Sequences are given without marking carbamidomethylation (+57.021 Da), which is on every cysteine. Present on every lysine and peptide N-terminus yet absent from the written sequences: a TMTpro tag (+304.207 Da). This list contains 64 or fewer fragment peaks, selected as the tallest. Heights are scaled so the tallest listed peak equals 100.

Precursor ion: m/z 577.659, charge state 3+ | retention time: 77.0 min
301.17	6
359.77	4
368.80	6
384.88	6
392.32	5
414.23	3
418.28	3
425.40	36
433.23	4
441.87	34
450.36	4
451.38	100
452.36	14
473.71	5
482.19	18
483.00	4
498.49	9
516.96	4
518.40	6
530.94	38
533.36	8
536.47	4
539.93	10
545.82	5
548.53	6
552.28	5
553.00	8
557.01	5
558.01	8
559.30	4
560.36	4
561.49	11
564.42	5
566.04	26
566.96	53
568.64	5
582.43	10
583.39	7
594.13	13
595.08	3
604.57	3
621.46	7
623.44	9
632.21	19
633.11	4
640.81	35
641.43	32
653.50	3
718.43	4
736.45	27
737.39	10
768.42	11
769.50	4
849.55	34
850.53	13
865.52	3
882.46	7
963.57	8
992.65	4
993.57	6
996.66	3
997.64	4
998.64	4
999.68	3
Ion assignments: 451.38 y1 +K, 582.43 y2 +M, 653.50 y3 +A, 768.42 y4 +N[Deamidated], 882.46 y5 +N, 441.87 y5²⁺, 498.49 y6²⁺ +L, 392.32 b1 +S, 536.47 b3 +SG, 623.44 b4 +S, 736.45 b5 +L, 368.80 b5²⁺, 849.55 b6 +L, 425.40 b6²⁺, 963.57 b7 +N, 482.19 b7²⁺, 539.93 b8²⁺ +N[Deamidated], 640.81 b10²⁺ +AM, 564.42 y2-H2O, 718.43 b5-H2O, 530.94 b8-H2O²⁺, 452.36 y1 M+1, 737.39 b5 M+1, 769.50 y4 M+1, 850.53 b6 M+1
Best hit: SSGSLLNN[Deamidated]AMK (0.99)
Theoretical neutral mass: 1729.9530 Da
Share of listed intensity explained: 59%
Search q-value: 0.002
Observed mass: 1729.955 Da
Order not shown by the fragments: S2-G3

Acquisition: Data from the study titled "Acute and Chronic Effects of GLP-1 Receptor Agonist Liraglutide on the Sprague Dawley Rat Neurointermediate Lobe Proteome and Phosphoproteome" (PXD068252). Sample species: Rattus norvegicus. Enzyme: trypsin. The spectra come from Orbitrap Fusion Lumos, and fragmentation was by CID. MS2 resolution: low (0.5 m/z tolerance).